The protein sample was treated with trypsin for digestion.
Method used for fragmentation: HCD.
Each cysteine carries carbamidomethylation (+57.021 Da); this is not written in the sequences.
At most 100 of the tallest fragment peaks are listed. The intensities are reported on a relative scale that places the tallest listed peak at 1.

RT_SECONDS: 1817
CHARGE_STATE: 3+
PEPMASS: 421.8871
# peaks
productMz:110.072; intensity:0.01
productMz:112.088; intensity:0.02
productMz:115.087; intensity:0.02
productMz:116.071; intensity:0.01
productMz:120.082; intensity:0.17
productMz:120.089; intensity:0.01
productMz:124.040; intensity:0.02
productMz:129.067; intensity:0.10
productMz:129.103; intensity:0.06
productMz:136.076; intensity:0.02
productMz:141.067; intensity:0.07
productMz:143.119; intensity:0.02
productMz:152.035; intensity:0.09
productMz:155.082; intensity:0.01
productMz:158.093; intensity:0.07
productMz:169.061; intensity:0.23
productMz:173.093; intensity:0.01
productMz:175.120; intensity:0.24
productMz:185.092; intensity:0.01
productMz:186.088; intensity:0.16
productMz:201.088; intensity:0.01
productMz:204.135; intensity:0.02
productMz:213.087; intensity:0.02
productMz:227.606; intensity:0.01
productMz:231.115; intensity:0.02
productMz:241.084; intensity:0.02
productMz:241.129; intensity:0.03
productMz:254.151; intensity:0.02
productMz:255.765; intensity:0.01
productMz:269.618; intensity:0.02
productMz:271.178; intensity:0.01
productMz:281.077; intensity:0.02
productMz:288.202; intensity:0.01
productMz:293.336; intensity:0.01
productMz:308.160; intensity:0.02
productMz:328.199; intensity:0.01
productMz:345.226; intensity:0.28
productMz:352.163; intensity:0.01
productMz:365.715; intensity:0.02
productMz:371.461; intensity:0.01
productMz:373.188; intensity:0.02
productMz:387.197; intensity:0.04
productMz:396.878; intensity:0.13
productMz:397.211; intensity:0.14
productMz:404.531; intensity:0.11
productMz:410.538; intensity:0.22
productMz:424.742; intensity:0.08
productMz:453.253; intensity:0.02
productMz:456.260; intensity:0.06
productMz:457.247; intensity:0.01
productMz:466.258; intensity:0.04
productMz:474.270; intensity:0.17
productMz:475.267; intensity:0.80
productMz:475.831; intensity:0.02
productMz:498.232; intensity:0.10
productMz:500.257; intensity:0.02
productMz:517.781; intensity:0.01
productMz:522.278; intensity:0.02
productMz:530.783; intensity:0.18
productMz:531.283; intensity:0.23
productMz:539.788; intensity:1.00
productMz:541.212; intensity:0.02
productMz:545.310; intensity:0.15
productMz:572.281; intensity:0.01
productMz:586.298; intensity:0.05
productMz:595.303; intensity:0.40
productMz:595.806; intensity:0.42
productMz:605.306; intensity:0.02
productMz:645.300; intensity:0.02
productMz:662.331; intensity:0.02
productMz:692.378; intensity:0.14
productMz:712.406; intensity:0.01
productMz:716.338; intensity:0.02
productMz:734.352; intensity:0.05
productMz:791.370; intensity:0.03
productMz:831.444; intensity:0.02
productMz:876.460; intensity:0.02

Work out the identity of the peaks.
175.120 y1
288.202 y2
345.226 y3
474.270 y4
545.310 y5
692.378 y6
424.742 y7(2+)
475.267 y8(2+)
539.788 y9(2+)
186.088 b2
572.281 b5
271.178 y2-NH3
328.199 y3-NH3
456.260 y4-H2O
457.247 y4-NH3
831.444 y7-NH3
466.258 y8-H2O(2+)
530.783 y9-H2O(2+)
595.303 y10-NH3(2+)
169.061 b2-NH3
158.093 a2
173.093 internal AE-CO
201.088 internal AE
387.197 internal ETR
112.088 Imm-R-NH3
120.082 Imm-F
531.283 y9-H2O(2+) M+1
595.806 y10-NH3(2+) M+1

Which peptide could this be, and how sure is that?
1) GQETRFAEGIR 0.99

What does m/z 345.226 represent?
What appears at m/z 345.226 is y3, namely the last 3 residues (GIR), charge 1+.

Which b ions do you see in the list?
b2 and b5.

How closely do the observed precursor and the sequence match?
theoretical_mz=421.8862; error=+2.2 ppm.

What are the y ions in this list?
y1, y2, y3, y4, y5, y6, y7, y8 and y9.